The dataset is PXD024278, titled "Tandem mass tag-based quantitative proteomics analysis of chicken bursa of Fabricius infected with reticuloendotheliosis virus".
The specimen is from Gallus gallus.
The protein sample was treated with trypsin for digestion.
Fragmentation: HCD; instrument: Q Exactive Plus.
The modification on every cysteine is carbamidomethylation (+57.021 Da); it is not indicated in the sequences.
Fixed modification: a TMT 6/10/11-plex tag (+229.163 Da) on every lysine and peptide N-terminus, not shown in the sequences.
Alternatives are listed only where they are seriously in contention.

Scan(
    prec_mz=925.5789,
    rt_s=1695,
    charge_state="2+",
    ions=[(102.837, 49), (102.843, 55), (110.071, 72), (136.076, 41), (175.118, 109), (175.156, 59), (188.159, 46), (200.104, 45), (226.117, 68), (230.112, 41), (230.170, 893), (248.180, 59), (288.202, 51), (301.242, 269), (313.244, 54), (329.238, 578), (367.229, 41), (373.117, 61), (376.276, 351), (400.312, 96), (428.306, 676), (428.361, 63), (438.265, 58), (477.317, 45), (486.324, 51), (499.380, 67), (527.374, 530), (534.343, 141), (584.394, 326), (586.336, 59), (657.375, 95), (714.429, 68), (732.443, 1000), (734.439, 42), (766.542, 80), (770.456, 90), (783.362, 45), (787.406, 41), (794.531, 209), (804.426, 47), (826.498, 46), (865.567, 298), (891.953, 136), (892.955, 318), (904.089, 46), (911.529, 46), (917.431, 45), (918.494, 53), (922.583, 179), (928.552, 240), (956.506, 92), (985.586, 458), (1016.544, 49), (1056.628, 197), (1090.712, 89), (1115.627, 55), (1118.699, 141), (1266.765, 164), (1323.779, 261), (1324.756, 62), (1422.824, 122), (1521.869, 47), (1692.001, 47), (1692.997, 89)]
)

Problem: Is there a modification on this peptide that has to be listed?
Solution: Negative.

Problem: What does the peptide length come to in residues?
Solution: The peptide has 15 residues.

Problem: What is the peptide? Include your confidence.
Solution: VVVGPLAGPVPTGTK, probability 0.99

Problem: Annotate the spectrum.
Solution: int AGP (226.117); tag ion (230.170); a1 (301.242); b1 (329.238); y1 (376.276); a2 (400.312); b2 (428.306); y2 (477.317); a3 (499.380); b3 (527.374); y3 (534.343); b4 (584.394); y5-H2O (714.429); y5 (732.443); b6 (794.531); b7 (865.567); y7-NH3 (911.529); b8 (922.583); y8 (985.586); y9 (1056.628); a10 (1090.712); b10 (1118.699); y11 (1266.765); y12 (1323.779)

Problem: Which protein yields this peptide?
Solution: Bromodomain PHD finger transcription factor (BPTF, A0A8V1AHH6), residues 1972 to 1986.